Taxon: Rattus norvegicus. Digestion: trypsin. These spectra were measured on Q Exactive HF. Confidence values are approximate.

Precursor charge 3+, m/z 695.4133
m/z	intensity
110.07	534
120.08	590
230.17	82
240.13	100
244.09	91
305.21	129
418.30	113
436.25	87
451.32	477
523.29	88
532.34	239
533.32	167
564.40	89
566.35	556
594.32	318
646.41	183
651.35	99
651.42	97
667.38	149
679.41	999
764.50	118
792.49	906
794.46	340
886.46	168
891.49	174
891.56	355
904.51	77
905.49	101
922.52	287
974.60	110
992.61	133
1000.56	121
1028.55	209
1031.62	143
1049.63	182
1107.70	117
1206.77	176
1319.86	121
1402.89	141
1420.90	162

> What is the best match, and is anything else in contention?
1. (tmtpro)-LNFIVTGLQDIDK(tmtpro) [99%]

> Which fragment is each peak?
b3	679.41
b4	792.49
imm F	120.08
y2	566.35
y1	451.32
b5	891.56
y4	794.46
y5	922.52
b2	532.34
b7	1049.63
b7-H2O	1031.62
b6	992.61
tag ion	305.21
a4	764.50
b1	418.30
b6-H2O	974.60
y5-NH3	905.49
a3	651.42
int. QD	244.09
y5-H2O	904.51

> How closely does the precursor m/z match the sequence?
We calculate m/z 695.4131, so the error is +0.3 ppm.

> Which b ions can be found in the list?
b1, b2, b3, b4, b5, b6 and b7.

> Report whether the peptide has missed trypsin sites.
Zero.

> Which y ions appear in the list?
y1, y2, y4 and y5.